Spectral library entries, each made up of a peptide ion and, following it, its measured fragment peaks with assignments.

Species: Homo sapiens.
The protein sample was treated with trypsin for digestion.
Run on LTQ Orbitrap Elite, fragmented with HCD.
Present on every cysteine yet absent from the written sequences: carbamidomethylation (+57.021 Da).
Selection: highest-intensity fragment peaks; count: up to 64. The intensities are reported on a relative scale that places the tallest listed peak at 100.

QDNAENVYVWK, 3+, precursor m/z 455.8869
120.080=77
127.086=15
129.102=34 (y1-H2O)
130.050=12
130.086=39 (y1-NH3)
133.042=7
136.075=100 (immonium Y)
141.102=13
147.113=60 (y1)
159.092=44 (immonium W)
159.107=7
169.097=7
169.133=12
170.058=7
173.129=9
186.124=13
187.086=7
195.087=9
197.128=20
218.149=16
226.082=11 (b2-H2O)
233.132=15
235.143=20 (int VY-CO)
244.092=23 (b2)
244.166=11
258.160=15 (int VW-CO)
263.139=14 (int VY)
278.152=18
286.154=15 (int VW)
288.170=9
298.154=7
316.165=17 (y2-NH3)
331.234=7
333.193=90 (y2)
337.624=8
341.108=38 (b3-NH3)
358.134=20 (b3)
367.124=8
377.182=9 (int NVY)
384.155=8
411.162=16 (b4-H2O)
412.144=28 (b4-NH3)
423.222=30
429.172=37 (b4)
430.167=8
432.259=48 (y3)
443.232=16
482.218=7
520.286=7
540.200=18 (b5-H2O)
541.192=13 (b5-NH3)
558.213=21 (b5)
568.299=7
590.304=29
595.325=69 (y4)
597.318=7
649.318=17
654.248=9 (b6-H2O)
655.235=10 (b6-NH3)
672.255=19 (b6)
687.409=9
694.384=7 (y5)
772.389=17
796.396=13
Est. probability: 0.99

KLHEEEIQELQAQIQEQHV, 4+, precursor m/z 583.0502
120.081=18
129.066=8
129.101=7
133.043=5
136.076=11
197.129=14
200.103=13 (int QA)
225.123=10
240.098=6 (int QE-H2O)
241.081=9
242.151=17 (int IQ)
248.113=6 (y4-NH3(2+))
255.145=44 (y2)
258.109=18 (int QE)
353.180=7 (int EIQ-H2O)
365.192=11 (y3-H2O)
366.178=15 (y3-NH3)
371.191=11 (int EIQ)
383.201=10 (y3)
383.687=11 (b6(2+))
395.166=8 (int EQH)
426.233=10
440.231=11 (b7(2+))
448.743=10
478.206=7
490.262=9
494.231=12 (y4-H2O)
495.745=11 (b8-NH3(2+))
504.262=49 (b8(2+))
506.197=7
512.241=21 (y4)
554.782=7
559.777=12 (b9-H2O(2+))
560.271=11 (b9-NH3(2+))
568.782=100 (b9(2+))
611.323=6
616.815=7 (b10-NH3(2+))
622.296=17 (y5-H2O)
623.281=40 (y5-NH3)
625.324=35 (b10(2+))
633.830=6
636.307=7
637.331=10 (b5)
640.307=43 (y5)
689.350=18 (b11(2+))
718.353=6
724.869=9 (b12(2+))
725.374=12 (b12(2+) iso1)
748.356=6 (b6-H2O)
753.388=39 (y6)
766.373=21 (b6)
767.366=11
863.428=5 (y7-H2O)
864.428=11 (y7-NH3)
879.454=31 (b7)
917.446=5
935.462=5 (y8-NH3)
952.488=11 (y8)
1007.513=16 (b8)
1008.503=14
1136.558=27 (b9)
1137.546=15
1138.577=5
1249.625=17 (b10)
Est. probability: 0.99